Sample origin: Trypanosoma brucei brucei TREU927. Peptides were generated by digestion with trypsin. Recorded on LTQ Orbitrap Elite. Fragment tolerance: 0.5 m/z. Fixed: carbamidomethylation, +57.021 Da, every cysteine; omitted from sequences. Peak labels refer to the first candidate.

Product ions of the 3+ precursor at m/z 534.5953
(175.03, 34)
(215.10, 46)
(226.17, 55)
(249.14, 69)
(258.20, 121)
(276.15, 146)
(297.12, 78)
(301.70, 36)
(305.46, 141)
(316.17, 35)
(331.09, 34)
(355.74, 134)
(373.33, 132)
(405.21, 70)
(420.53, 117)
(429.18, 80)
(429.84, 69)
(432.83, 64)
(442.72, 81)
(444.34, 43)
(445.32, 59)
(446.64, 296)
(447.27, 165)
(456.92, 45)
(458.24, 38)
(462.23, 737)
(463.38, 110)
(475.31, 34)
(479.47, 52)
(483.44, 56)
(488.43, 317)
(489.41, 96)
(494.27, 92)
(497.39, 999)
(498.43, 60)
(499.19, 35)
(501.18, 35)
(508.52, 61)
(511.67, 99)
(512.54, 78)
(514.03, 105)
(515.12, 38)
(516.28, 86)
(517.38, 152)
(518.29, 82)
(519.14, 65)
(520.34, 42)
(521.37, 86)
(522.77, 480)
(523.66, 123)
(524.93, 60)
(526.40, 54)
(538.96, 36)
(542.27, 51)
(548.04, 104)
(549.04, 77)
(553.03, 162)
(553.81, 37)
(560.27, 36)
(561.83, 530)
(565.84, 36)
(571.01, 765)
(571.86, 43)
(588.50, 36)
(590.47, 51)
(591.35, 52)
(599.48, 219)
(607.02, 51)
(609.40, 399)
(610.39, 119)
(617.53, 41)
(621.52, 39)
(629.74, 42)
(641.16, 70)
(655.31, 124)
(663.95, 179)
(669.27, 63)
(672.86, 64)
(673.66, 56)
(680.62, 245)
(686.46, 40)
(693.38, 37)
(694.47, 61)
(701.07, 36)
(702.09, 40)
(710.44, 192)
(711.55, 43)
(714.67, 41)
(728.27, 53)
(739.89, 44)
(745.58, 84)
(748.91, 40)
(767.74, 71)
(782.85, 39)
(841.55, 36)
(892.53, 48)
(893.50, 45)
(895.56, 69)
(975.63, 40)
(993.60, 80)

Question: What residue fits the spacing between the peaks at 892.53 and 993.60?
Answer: The peaks are 101.07 apart, matching threonine (T) with residue mass 101.05.

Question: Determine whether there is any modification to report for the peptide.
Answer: None to report.

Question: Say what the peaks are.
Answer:
276.15	y2
405.21	y3
462.23	y4
609.40	y5
305.46	y5(2+)
710.44	y6
355.74	y6(2+)
258.20	b2
483.44	b4
745.58	b6
373.33	b6(2+)
892.53	b7
446.64	b7(2+)
993.60	b8
497.39	b8(2+)
571.01	b9(2+)
599.48	b10(2+)
488.43	b8-H2O(2+)
561.83	b9-H2O(2+)
663.95	b11(2+) or y11-H2O(2+)
463.38	y4 13C
610.39	y5 13C
711.55	y6 13C

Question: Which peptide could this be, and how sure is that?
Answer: TRPQFDFTFGETR (99%)

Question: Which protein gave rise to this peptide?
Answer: Uncharacterized protein (Tb10.61.0430, Q387S8), residues 76 to 88.

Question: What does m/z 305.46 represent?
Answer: The peak at m/z 305.46 is assigned to y5(2+), which represents the last 5 residues (FGETR), charge 2+.

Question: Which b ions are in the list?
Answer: b2, b4, b6, b7, b8, b9 and b10.

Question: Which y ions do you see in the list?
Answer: y2, y3, y4, y5 and y6.